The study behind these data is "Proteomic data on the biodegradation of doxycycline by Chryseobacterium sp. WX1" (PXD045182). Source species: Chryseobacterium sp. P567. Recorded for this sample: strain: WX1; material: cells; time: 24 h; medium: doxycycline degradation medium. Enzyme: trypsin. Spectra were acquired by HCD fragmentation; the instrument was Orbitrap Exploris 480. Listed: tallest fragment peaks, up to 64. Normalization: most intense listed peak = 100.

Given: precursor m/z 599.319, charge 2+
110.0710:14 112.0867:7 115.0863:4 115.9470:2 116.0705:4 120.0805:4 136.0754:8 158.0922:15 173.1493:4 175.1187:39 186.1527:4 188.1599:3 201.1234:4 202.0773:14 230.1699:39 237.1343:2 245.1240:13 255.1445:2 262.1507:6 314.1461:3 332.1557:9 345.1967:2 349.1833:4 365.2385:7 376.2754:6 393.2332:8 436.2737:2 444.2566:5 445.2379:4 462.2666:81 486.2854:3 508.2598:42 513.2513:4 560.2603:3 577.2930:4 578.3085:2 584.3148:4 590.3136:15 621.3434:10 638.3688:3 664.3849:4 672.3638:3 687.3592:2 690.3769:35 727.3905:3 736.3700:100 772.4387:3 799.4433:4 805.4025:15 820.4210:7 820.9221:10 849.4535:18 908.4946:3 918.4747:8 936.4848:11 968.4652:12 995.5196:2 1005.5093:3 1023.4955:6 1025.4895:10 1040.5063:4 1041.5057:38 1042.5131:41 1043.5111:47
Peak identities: immonium R-17 = 112.0867 | immonium Y = 136.0754 | y(1)-17 = 158.0922 | y(1) = 175.1187 | internal LS = 201.1234 | intact tag = 230.1699 | y(2)-17 = 245.1240 | y(2) = 262.1507 | y(3)-17 = 332.1557 | y(3) = 349.1833 | a(1) = 365.2385 | b(1) = 393.2332 | y(4)-18 = 444.2566 | y(4)-17 = 445.2379 | y(4) = 462.2666 | b(2) = 508.2598 | y(5) = 577.2930 | p-18(2+) = 590.3136 | b(3) = 621.3434 | y(6)-18 = 672.3638 | y(6) = 690.3769 | b(4) = 736.3700 | y(7) = 805.4025 | b(5) = 849.4535 | a(6) = 908.4946 | b(6)-18 = 918.4747 | b(6) = 936.4848 | b(7)-18 = 1005.5093
Peptide matches: {"(+229.16)-YDIDLSSR": 0.99}
PTMs: a TMT 6/10/11-plex tag on the N-terminus
Formula: C49[13C]4H85N12[15N]O18
Theoretical neutral mass: 1196.6240 Da
Cleavages seen: 7 of 7
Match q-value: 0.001
Residues whose order the peaks leave open: none